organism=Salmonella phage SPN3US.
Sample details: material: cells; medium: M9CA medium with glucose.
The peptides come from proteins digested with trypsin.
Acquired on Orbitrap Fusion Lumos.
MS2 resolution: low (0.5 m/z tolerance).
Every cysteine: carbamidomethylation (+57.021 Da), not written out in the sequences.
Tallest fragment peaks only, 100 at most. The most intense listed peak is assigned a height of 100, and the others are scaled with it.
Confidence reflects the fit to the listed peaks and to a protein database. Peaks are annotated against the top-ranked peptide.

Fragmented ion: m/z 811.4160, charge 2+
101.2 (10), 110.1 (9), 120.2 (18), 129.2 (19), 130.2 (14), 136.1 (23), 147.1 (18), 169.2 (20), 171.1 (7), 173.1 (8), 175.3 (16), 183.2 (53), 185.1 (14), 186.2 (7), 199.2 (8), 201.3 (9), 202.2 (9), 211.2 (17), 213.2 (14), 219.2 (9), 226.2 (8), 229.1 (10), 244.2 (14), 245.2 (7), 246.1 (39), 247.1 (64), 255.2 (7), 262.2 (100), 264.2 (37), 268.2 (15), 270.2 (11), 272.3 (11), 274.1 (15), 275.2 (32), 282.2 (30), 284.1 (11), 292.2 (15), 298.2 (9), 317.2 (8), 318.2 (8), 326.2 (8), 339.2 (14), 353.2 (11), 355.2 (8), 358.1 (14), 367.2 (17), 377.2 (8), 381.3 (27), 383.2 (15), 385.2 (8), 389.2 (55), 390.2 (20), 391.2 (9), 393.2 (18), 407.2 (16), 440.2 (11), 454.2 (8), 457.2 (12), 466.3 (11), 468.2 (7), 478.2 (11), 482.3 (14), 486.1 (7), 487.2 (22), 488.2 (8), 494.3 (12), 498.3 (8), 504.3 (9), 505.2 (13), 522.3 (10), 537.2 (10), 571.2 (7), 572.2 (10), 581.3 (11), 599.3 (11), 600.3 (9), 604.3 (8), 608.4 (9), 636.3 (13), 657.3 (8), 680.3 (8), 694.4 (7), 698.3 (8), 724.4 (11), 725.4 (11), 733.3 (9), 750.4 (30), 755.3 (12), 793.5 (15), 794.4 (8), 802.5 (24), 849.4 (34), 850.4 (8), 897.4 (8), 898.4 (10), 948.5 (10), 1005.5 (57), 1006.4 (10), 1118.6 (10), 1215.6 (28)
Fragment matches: [(147.1, "y1 +K"), (246.1, "y2 +V"), (393.2, "y3 +F"), (522.3, "y4 +E"), (636.3, "y5 +N"), (750.4, "y6 +N"), (849.4, "y7 +V"), (948.5, "y8 +V"), (1005.5, "y9 +G"), (1118.6, "y10 +I"), (1215.6, "y11 +P"), (608.4, "y11++"), (292.2, "b2 +QY"), (407.2, "b3 +D"), (229.1, "y2-NH3"), (733.3, "y6-NH3"), (274.1, "b2-H2O"), (275.2, "b2-NH3"), (389.2, "b3-H2O"), (486.1, "b4-H2O"), (487.2, "b4-NH3"), (599.3, "b5-H2O"), (755.3, "b7-H2O"), (264.2, "a2"), (504.3, "b4 or y4-H2O"), (802.5, "p-H2O++"), (120.2, "F immonium"), (136.1, "Y immonium"), (488.2, "b4-NH3 iso1"), (850.4, "y7 iso1"), (1006.4, "y9 iso1")]
Peptide call: QYDPIGVVNNEFVK
Match probability: 99%
Formula: C74H112N18O23 | Explained intensity: 39% | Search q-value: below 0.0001 | Taxon: Salmonella phage | Order not fixed by the main ion series: Q1-Y2